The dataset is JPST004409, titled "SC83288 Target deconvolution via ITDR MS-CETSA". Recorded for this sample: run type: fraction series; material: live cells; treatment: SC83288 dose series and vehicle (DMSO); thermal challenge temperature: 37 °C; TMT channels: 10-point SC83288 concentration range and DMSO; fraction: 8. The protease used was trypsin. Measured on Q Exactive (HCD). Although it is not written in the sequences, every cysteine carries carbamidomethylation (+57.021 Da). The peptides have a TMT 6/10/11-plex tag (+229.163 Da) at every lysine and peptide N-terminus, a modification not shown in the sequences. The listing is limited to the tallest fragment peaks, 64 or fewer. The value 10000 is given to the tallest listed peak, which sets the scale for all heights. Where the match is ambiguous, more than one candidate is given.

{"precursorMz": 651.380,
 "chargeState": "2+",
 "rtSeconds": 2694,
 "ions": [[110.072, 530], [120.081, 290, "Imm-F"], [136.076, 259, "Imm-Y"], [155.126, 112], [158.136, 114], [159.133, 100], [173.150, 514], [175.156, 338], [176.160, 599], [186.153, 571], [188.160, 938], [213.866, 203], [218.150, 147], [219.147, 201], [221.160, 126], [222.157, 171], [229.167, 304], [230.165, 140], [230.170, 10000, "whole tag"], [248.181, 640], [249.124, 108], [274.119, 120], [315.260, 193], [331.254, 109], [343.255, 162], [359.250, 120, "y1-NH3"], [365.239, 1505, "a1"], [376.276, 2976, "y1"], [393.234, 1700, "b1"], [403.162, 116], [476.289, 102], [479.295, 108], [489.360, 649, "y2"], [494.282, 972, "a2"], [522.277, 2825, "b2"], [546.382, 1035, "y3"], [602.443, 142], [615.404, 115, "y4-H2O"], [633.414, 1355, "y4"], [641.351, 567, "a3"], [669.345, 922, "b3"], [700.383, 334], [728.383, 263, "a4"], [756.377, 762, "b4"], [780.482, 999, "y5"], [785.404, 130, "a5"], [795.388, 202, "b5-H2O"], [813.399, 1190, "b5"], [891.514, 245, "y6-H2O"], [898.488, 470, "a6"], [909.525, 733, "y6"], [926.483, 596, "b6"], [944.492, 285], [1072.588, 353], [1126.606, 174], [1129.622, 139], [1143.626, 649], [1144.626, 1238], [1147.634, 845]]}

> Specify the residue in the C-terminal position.
It is lysine (K).

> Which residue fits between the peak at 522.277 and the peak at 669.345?
The separation is 147.068, consistent with phenylalanine (F) at residue mass 147.068.

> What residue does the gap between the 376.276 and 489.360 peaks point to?
The residue mass of leucine or isoleucine (L/I) is 113.084, which matches the gap of 113.084.

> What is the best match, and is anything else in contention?
1) YEFSGLK: 99%

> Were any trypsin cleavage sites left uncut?
None were missed.

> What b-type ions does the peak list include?
b1, b2, b3, b4, b5 and b6.

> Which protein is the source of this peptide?
Parasitophorous vacuolar protein 5, putative (PF3D7_0925900, Q8I2Q0), residues 73 to 79.